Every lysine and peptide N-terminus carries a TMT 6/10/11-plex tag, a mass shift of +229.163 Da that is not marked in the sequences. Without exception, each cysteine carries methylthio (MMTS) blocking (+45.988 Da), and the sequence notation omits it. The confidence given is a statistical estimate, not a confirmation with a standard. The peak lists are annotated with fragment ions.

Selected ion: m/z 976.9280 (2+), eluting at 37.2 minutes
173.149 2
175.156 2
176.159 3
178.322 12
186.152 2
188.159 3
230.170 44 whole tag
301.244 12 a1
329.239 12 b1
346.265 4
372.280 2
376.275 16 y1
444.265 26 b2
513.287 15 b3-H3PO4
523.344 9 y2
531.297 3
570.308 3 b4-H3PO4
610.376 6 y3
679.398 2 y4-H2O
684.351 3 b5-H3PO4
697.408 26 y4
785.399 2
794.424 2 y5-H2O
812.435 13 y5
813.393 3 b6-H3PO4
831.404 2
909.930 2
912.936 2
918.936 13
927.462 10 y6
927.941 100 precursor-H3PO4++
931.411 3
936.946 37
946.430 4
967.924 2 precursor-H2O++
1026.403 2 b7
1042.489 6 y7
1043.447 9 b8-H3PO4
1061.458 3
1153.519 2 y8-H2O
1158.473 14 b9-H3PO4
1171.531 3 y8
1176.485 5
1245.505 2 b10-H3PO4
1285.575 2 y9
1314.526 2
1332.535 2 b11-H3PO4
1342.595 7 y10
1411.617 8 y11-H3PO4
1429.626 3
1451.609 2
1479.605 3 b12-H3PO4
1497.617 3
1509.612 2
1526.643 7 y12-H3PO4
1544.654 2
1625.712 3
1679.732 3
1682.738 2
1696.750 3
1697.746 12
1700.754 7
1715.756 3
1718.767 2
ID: VDS[Phospho]GNEDDDSSFK (0.99)
Mass error: -2.0 ppm
Cleavages seen: 12 of 12
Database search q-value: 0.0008
Species: Mus musculus
Neutral mass: 1951.841 Da
Residues the ladder does not order: none

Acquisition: The sample was taken from Mus musculus. Experimental condition: strain: C57BL/6J; material: quadriceps muscle; extract: TiO2 phosphopeptide enrichment (acetyl-lysine flow-through); sex: female; mixed groups: young, aged, aged + Corylin, pooled reference. The peptides come from proteins digested with trypsin. Mass spectrometer: Orbitrap Fusion Lumos.